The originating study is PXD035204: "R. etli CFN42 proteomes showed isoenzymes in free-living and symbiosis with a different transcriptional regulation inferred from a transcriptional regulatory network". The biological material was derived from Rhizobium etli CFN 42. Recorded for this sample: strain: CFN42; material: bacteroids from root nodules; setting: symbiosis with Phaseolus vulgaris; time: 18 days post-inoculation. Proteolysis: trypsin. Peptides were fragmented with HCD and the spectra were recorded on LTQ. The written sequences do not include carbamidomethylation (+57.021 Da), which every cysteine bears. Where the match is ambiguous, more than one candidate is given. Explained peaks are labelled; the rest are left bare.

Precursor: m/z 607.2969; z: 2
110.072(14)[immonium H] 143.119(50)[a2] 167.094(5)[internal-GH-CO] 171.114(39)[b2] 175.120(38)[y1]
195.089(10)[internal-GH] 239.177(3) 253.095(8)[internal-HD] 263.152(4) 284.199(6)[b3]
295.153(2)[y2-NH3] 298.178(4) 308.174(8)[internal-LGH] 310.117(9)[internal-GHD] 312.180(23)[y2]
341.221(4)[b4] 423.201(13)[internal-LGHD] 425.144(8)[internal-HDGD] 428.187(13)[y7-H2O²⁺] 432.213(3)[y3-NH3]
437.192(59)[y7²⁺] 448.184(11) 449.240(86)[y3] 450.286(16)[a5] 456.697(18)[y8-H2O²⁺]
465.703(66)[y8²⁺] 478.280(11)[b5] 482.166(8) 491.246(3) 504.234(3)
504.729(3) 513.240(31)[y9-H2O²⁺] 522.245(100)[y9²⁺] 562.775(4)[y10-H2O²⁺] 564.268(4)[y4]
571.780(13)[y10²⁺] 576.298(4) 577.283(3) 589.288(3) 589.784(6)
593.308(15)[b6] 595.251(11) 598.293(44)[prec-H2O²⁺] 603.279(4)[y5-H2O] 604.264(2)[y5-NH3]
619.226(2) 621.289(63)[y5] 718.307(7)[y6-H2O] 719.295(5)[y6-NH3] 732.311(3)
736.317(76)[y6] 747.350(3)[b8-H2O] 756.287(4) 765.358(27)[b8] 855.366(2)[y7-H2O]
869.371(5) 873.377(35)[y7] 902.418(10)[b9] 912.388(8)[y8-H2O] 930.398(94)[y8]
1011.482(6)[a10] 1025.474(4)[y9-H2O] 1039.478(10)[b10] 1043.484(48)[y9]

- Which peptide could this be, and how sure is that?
  AVLGHDGDHHR (prob. 99%)

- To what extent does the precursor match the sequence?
  m/z calculated: 607.2947. Resulting error: +3.6 ppm.

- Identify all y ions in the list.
  y1, y2, y3, y4, y5, y6, y7, y8, y9 and y10.